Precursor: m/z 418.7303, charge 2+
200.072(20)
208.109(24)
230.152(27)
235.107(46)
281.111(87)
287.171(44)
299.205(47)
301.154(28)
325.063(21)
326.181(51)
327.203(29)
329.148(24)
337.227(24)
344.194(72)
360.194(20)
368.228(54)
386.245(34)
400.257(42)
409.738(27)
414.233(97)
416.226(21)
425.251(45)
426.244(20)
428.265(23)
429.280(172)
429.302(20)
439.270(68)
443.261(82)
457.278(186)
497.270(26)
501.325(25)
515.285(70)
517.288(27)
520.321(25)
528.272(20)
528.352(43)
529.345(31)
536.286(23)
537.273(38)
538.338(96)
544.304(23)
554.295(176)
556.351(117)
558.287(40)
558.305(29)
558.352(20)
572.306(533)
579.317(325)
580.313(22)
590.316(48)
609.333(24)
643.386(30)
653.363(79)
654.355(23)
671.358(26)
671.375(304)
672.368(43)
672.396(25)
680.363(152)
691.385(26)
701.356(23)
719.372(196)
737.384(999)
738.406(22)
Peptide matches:
  VGTKGLDF	very strong
Formula: C38H61N9O12
Bonds covered: 7 of 7
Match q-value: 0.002
Precursor neutral mass: 835.446 Da
Order not fixed by the main ion series: none
Peak annotations: 230.15 (a3), 281.11 (y2), 287.17 (internal-GTK), 344.19 (internal-GTKG), 360.19 (y7-18(2+)), 368.23 (b4-18), 386.25 (b4), 400.26 (internal-TKGL), 414.23 (internal-KGLD), 425.25 (b5-18), 443.26 (b5), 528.35 (a6), 538.34 (b6-18), 556.35 (b6), 579.32 (y5), 653.36 (b7-18), 654.36 (b7-17), 671.38 (b7), 680.36 (y6), 719.37 (y7-18), 737.38 (y7)

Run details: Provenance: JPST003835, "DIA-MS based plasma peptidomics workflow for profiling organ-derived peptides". The sample derives from Mus musculus. Sample details: material: plasma; extract: endogenous peptide extract. These are peptides measured without any protease digest. Instrument | timsTOF HT.